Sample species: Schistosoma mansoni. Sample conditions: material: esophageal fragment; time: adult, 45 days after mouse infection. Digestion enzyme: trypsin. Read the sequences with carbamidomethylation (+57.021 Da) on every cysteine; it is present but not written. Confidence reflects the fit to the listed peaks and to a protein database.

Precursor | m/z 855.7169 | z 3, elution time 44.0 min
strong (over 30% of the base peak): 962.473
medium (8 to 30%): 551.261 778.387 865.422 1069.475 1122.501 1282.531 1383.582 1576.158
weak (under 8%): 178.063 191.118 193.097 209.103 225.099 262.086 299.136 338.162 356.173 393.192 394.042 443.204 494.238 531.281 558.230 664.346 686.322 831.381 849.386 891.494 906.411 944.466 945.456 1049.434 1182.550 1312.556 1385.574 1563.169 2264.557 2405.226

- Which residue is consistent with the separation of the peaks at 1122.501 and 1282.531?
  For a gap of 160.030, the match is cysteine (C) with carbamidomethylation, with residue mass 160.031.

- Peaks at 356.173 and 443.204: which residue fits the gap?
  The spacing of 87.031 matches serine (S), whose residue mass is 87.032.

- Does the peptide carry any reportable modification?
  Negative.

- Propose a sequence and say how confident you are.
  1) FAHSDKYGYITCCPSNLGTSMR - 0.99

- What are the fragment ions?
  - 393.192: y3 +SMR
- 494.238: y4 +T
- 551.261: y5 +G
- 664.346: y6 +L
- 778.387: y7 +N
- 865.422: y8 +S
- 962.473: y9 +P
- 1122.501: y10 +C
- 1282.531: y11 +C
- 1383.582: y12 +T
- 356.173: b3 +FAH
- 443.204: b4 +S
- 558.230: b5 +D
- 686.322: b6 +K
- 849.386: b7 +Y
- 906.411: b8 +G
- 1069.475: b9 +Y
- 1182.550: b10 +I
- 944.466: y9-H2O
- 945.456: y9-NH3
- 338.162: b3-H2O
- 831.381: b7-H2O
- 191.118: a2
- 209.103: int(AH)
- 225.099: int(HS)
- 262.086: int(TC)
- 299.136: int(PSN)